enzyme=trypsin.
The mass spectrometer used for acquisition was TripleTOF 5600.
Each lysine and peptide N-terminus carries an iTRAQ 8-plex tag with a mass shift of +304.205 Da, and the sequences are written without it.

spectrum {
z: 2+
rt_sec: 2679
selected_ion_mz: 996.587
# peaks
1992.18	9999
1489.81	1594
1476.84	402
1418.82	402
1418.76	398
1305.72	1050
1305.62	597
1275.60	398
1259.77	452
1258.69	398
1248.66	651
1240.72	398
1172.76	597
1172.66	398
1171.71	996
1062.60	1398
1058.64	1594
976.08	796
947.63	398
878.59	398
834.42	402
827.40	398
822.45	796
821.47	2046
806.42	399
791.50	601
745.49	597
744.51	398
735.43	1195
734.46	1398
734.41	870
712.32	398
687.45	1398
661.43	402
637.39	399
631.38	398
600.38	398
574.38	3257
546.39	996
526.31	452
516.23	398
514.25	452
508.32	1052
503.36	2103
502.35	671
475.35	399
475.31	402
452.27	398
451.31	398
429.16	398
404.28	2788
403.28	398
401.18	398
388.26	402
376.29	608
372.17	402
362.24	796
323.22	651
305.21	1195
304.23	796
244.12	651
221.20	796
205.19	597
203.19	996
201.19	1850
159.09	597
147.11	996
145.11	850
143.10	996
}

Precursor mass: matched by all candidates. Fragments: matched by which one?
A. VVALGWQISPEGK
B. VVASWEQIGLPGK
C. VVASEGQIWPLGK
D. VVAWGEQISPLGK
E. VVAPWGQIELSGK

A.

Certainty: very high
Assignments:
ion	m/z
W immonium	159.09
whole tag	305.21
internal GWQ	372.17
a1	376.29
b1	404.28
y1	451.31
a2	475.35
b2	503.36
y2	508.32
a3	546.39
b3	574.38
y3	637.39
b4	687.45
y4	734.46
b5	744.51
y5	821.47
b7	1058.64
y7	1062.60
b8	1171.71
b9-H2O	1240.72
y8	1248.66
y9	1305.72
y10	1418.82
y11	1489.81
precursor	1992.18